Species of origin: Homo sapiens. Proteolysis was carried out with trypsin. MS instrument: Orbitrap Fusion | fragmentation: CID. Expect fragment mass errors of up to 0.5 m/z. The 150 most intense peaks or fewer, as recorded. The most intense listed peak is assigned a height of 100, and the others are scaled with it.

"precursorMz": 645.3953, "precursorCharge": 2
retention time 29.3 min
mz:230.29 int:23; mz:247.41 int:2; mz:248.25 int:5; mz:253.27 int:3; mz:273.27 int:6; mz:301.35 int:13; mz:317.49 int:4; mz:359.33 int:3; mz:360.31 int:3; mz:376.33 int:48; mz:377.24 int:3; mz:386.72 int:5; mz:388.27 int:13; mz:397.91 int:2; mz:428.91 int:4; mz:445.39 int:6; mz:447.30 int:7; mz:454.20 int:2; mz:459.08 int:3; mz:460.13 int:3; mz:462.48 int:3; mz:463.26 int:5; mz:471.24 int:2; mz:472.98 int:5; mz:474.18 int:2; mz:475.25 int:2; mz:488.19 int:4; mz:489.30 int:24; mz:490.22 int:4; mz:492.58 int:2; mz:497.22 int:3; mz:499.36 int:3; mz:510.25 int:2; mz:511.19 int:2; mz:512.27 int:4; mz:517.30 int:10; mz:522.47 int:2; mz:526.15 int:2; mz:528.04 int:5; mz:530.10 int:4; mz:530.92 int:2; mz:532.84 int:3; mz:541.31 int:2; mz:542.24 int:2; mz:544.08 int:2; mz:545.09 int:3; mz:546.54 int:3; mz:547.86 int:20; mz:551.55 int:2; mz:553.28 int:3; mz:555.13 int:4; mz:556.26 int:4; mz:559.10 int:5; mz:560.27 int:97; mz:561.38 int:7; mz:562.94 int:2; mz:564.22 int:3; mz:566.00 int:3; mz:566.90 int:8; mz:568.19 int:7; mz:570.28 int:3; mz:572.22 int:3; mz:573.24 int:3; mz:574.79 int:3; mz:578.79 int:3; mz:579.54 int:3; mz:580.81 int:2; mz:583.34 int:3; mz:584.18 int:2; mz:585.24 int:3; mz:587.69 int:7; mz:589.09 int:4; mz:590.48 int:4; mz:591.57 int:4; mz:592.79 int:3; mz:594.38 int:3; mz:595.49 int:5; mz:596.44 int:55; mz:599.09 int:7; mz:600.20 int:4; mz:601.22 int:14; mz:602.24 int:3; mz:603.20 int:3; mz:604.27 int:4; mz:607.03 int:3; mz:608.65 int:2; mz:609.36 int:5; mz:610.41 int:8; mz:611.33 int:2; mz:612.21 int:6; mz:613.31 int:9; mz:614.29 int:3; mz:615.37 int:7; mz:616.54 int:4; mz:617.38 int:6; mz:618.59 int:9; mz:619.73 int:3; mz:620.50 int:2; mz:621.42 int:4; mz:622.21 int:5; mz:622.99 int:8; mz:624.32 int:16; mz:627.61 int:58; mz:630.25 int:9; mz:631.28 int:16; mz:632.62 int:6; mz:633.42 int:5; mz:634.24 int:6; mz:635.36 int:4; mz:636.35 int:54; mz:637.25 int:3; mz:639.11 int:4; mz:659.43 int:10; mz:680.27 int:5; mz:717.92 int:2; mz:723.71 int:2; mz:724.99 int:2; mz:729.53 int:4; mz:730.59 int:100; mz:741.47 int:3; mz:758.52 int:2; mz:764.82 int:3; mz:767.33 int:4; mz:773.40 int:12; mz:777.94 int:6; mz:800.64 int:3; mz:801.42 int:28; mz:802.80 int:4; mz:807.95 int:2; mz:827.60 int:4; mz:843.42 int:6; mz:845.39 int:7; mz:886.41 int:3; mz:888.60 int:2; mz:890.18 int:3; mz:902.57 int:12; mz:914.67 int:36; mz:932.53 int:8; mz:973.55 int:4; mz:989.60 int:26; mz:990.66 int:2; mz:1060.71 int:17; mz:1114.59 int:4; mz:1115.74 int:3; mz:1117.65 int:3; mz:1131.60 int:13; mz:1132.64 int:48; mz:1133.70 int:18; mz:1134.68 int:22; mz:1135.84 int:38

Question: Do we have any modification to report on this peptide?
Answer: Yes, this peptide has a TMT 6/10/11-plex tag on the N-terminus, acetylation on K6 and a TMT 6/10/11-plex tag on K8.

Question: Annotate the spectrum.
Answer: 376.33 [y1], 489.30 [y2], 659.43 [y3], 730.59 [y4], 902.57 [y6], 989.60 [y7], 301.35 [b1], 388.27 [b2], 560.27 [b4], 631.28 [b5], 801.42 [b6], 914.67 [b7], 613.31 [b5-H2O], 273.27 [a1], 636.35 [p-H2O(2+)], 377.24 [y1+i], 490.22 [y2+i], 561.38 [b4+i], 614.29 [b5-H2O+i], 990.66 [y7+i]

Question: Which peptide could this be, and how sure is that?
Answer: (+229.16)-ASGDAK(+42.01)IK(+229.16), 99%

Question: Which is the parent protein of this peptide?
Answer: DNA topoisomerase 1 (TOP1, P11387), residues 96 to 103.

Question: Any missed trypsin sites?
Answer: None were missed.